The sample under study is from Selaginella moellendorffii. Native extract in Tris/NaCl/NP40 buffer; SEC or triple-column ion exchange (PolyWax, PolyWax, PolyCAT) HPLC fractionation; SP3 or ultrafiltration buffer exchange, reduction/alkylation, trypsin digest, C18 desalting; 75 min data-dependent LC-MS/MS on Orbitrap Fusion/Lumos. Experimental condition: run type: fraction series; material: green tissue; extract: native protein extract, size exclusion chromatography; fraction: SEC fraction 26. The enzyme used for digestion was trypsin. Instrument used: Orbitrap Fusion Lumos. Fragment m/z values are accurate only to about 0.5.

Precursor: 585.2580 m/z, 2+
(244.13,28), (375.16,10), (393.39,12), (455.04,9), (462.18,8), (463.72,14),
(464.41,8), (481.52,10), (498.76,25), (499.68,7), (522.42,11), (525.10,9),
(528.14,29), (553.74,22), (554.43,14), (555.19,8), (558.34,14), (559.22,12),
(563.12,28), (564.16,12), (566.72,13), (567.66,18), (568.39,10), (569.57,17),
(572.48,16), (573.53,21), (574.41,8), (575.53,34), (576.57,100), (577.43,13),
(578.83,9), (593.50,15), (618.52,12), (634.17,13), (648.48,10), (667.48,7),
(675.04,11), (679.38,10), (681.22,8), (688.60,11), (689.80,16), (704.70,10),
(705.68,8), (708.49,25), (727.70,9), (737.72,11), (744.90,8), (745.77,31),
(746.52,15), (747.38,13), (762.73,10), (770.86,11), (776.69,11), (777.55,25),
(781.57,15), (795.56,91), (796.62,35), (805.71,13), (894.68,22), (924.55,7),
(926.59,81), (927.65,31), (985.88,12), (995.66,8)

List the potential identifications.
{"GWMSDAEFAR": "99%"}

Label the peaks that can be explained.
576.57	precursor-H2O²⁺
795.56	y7
926.59	y8
796.62	y7 13C
927.65	y8 13C
244.13	b2
708.49	y6
777.55	b7 or y7-H2O
593.50	y5
393.39	y3
522.42	y4
648.48	b6
995.66	b9
924.55	b8

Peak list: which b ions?
b2, b6, b8 and b9.

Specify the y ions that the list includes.
y3, y4, y5, y6, y7 and y8.

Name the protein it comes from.
Lipoxygenase (LOX6, D8SDE9), residues 340 to 349.

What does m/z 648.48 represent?
The peak at m/z 648.48 is b6: the first 6 residues (GWMSDA), charge 1+.